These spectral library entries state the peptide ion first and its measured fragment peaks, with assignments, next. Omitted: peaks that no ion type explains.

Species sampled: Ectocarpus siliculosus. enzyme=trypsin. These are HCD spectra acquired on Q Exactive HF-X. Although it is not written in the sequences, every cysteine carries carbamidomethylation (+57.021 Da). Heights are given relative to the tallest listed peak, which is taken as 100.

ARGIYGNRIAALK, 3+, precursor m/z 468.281
129.103 83 y1-H2O
130.087 59 y1-NH3
136.076 44 immonium Y
147.113 60 y1
211.120 8 b2-NH3
260.197 10 y2
444.745 11 b8++
462.609 4 precursor-NH3+++
501.281 4 b9++
536.805 18 b10++
572.324 100 b11++
588.356 5 y11++
628.866 53 b12++
Match confidence: 99%

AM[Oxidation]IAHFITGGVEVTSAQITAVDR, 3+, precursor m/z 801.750
175.119 43 y1
290.144 22 y2
460.254 36 y4
508.254 22 b10++
557.789 22 b11++
561.299 74 y5
622.310 43 b12++
674.382 61 y6
687.324 15 b6
873.480 67 y8
901.462 23 b8
960.509 89 y9
1015.501 69 b10
1061.558 100 y10
1114.570 40 b11
1160.624 25 y11
1243.612 60 b12
Match confidence: 99%

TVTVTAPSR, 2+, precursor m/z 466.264
70.066 17 immonium P
72.082 23 immonium V
74.061 5 a1
112.087 3 immonium R-NH3
158.092 3 y1-NH3
173.129 100 a2
175.119 13 y1
183.112 4 b2-H2O
201.123 42 b2
207.113 4 y4-NH3++
302.170 6 b3
342.177 4 y3-NH3
359.202 6 y3
430.241 6 y4
531.289 31 y5
630.357 8 y6
731.405 36 y7
Match confidence: 99%